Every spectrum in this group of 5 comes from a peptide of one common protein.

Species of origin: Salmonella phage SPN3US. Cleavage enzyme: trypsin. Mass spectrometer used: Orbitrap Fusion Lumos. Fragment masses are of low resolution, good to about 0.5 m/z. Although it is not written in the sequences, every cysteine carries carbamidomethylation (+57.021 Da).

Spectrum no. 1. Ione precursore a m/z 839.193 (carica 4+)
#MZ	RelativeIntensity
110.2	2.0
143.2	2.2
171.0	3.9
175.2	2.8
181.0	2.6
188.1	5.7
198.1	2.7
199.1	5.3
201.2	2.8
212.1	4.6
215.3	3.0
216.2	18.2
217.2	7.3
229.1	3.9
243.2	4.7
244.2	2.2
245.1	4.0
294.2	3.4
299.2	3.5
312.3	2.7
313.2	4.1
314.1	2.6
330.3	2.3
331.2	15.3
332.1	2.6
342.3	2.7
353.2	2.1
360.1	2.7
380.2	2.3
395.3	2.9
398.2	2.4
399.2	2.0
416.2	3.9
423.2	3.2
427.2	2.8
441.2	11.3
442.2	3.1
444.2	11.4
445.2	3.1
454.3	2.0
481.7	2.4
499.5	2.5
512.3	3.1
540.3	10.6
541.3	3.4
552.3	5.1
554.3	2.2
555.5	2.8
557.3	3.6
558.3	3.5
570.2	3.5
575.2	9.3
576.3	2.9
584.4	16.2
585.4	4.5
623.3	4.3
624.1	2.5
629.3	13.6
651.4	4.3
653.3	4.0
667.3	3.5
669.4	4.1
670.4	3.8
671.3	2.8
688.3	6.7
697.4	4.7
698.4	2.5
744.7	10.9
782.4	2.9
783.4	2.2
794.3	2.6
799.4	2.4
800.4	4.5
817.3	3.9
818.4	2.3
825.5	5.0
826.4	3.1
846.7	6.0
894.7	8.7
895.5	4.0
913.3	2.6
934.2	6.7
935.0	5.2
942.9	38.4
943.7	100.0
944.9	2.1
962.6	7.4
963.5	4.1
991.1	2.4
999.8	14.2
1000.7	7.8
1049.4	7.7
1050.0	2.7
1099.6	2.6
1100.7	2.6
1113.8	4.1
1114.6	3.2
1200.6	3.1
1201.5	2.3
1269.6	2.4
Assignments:
  175.2 y1 +R
  584.4 y6
  697.4 y7 +L
  825.5 y8 +Q
  962.6 y9 +H
  1099.6 y10 +H
  744.7 y14++
  894.7 y17++ +NSV
  942.9 y18++ +P
  999.8 y19++ +I
  216.2 b2 +NT
  331.2 b3 +D
  444.2 b4 +I
  575.2 b5 +M
  688.3 b6 +I
  817.3 b7 +E
  198.1 b2-H2O
  313.2 b3-H2O
  799.4 b7-H2O
  800.4 b7-NH3
  188.1 a2
  629.3 y18+++ or b11++
  445.2 b4 M+1
  576.3 b5 M+1
  585.4 y6 M+1
  698.4 y7 M+1
  818.4 b7 M+1
  826.4 y8 M+1
  963.5 y9 M+1
Candidate peptides:
1. NTDIMIEPTLEVIPNSVSSITHHQLPAALGR: 99%

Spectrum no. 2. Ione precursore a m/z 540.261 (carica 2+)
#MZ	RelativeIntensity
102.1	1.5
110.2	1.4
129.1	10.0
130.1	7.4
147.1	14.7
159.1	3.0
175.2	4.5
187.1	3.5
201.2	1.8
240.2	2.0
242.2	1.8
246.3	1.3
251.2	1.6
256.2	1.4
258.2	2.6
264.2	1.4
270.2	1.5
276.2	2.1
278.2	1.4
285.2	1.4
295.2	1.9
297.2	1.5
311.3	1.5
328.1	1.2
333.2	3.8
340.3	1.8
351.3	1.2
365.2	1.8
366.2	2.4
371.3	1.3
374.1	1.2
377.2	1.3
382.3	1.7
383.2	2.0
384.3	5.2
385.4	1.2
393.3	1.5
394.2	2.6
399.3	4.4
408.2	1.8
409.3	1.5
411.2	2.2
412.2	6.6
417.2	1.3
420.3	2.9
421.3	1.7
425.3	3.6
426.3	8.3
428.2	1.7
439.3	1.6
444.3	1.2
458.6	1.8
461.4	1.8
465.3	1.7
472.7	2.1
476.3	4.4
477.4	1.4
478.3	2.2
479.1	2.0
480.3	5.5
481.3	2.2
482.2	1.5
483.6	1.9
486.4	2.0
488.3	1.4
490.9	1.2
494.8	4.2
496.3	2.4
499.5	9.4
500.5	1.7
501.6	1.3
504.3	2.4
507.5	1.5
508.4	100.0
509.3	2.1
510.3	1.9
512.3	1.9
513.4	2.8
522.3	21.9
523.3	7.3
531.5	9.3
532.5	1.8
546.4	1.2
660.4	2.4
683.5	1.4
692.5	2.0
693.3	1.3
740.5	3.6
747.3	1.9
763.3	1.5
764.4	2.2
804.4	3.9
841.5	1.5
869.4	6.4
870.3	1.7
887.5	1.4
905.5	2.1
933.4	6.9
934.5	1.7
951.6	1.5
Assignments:
  147.1 y1 +K
  276.2 y2 +E
  333.2 y3 +G
  420.3 y4 +S
  399.3 b3 +RIE
  660.4 b5 +M[Oxidation]N
  804.4 b7 +SG
  933.4 b8 +E
  258.2 y2-H2O
  129.1 a1 or y1-H2O
  531.5 prec-H2O++
  934.5 b8 M+1
Candidate peptides:
1. RIEM[Oxidation]NSGEK: 99%

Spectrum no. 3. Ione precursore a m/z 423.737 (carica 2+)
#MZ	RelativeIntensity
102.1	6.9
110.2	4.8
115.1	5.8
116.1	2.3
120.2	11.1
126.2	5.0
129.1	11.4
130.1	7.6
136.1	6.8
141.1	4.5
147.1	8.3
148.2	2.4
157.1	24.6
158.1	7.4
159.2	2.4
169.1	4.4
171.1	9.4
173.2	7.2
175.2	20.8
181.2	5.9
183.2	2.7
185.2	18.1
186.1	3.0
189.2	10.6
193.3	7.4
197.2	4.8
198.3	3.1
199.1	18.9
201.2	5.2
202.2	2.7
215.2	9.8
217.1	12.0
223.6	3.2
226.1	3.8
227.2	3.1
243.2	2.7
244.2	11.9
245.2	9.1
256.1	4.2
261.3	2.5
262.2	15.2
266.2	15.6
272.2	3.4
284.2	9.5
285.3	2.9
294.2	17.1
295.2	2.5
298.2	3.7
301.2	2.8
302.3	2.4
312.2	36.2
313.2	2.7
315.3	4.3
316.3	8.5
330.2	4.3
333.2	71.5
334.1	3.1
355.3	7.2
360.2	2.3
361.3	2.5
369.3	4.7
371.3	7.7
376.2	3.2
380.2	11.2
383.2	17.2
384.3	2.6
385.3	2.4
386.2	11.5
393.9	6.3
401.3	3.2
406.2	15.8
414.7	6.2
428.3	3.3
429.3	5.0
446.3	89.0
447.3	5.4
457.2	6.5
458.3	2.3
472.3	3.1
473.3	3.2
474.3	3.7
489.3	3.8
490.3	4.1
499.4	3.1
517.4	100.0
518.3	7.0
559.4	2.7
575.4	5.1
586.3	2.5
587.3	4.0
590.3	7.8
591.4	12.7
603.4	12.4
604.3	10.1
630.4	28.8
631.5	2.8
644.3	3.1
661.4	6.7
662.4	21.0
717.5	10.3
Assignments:
  175.2 y1 +R
  262.2 y2 +S
  333.2 y3 +A
  446.3 y4 +L
  517.4 y5 +A
  630.4 y6 +L
  717.5 y7 +S
  217.1 b2 +ES
  330.2 b3 +L
  401.3 b4 +A
  157.1 y1-H2O
  428.3 y4-H2O
  429.3 y4-NH3
  499.4 y5-H2O
  199.1 b2-H2O
  312.2 b3-H2O
  383.2 b4-H2O
  102.1 a1
  189.2 a2
  384.3 b4-H2O M+1
  447.3 y4 M+1
  518.3 y5 M+1
  631.5 y6 M+1
Candidate peptides:
1. ESLALASR: 99%

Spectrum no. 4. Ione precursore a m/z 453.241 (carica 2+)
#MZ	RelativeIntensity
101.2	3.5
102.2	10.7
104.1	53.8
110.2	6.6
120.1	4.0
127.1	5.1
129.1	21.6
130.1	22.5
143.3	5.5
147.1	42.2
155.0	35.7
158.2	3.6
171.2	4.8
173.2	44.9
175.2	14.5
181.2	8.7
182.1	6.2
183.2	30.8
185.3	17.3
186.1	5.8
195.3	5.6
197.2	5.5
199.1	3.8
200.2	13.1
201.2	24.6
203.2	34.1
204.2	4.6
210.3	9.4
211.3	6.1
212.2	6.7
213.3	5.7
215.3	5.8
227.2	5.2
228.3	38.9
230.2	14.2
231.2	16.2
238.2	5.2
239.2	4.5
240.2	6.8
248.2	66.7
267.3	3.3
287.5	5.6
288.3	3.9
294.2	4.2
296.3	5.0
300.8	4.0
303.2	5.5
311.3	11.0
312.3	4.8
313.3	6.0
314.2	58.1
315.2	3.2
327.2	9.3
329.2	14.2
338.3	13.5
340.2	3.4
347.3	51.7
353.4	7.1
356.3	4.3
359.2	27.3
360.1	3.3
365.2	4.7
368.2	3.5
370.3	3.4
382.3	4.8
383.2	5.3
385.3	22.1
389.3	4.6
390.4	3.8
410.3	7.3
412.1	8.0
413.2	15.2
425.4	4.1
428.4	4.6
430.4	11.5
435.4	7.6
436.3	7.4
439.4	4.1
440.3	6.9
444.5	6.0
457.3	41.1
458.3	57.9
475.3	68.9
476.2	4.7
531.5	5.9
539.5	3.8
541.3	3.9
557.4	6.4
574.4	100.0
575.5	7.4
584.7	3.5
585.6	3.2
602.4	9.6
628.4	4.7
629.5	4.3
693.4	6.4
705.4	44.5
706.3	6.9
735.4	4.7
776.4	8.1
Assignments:
  147.1 y1 +K
  248.2 y2 +T
  347.3 y3 +V
  475.3 y4 +Q
  574.4 y5 +V
  705.4 y6 +M
  776.4 y7 +A
  201.2 b2 +EA
  129.1 y1-H2O
  130.1 y1-NH3
  230.2 y2-H2O
  231.2 y2-NH3
  329.2 y3-H2O
  183.2 b2-H2O
  314.2 b3-H2O
  413.2 b4-H2O
  541.3 b5-H2O
  102.2 a1
  173.2 a2
  104.1 imm M
  476.2 y4 M+1
  575.5 y5 M+1
  706.3 y6 M+1
Candidate peptides:
1. EAMVQVTK: 99%

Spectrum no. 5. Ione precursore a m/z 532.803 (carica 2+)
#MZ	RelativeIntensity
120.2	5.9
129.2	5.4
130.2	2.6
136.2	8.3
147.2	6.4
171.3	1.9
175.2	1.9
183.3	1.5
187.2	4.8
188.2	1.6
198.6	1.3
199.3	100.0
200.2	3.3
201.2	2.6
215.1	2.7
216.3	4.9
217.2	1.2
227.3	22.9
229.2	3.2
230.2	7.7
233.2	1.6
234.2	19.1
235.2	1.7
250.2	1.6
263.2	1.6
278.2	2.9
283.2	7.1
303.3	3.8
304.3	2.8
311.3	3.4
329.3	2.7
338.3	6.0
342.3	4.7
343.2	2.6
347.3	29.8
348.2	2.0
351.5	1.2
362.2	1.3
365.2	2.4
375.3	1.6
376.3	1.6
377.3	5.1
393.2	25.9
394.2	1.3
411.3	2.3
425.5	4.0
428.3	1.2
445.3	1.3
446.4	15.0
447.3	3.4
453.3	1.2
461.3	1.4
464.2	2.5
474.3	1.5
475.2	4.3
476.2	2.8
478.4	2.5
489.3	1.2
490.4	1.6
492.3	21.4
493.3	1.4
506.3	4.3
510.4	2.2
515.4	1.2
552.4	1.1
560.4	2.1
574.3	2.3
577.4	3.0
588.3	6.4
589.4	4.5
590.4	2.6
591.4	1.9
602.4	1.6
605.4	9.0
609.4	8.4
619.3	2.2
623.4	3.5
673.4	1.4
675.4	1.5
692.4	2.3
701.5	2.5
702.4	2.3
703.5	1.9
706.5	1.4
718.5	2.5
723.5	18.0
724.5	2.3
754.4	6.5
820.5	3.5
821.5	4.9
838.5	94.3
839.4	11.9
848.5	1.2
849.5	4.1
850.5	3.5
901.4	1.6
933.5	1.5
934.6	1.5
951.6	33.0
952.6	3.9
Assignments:
  147.2 y1 +K
  234.2 y2 +S
  347.3 y3 +L
  446.4 y4 +V
  609.4 y5 +Y
  723.5 y6 +N
  838.5 y7 +D
  951.6 y8 +L
  227.3 b2 +LL
  342.3 b3 +D
  619.3 b5 +NY
  718.5 b6 +V
  129.2 y1-H2O
  216.3 y2-H2O
  329.3 y3-H2O
  820.5 y7-H2O
  821.5 y7-NH3
  701.5 b6-NH3
  199.3 a2
  136.2 imm Y
  447.3 y4 M+1
  724.5 y6 M+1
  839.4 y7 M+1
  952.6 y8 M+1
Candidate peptides:
1. LLDNYVLSK: 99%

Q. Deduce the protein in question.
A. Uncharacterized protein (SPN3US_0031, G5DEC4).

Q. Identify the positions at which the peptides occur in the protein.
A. LLDNYVLSK (168-176), RIEMNSGEK (202-210), ESLALASR (339-346), NTDIMIEPTLEVIPNSVSSITHHQLPAALGR (401-431), EAMVQVTK (439-446).

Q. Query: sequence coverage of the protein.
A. They account for 65 of the protein's 566 residues (11%).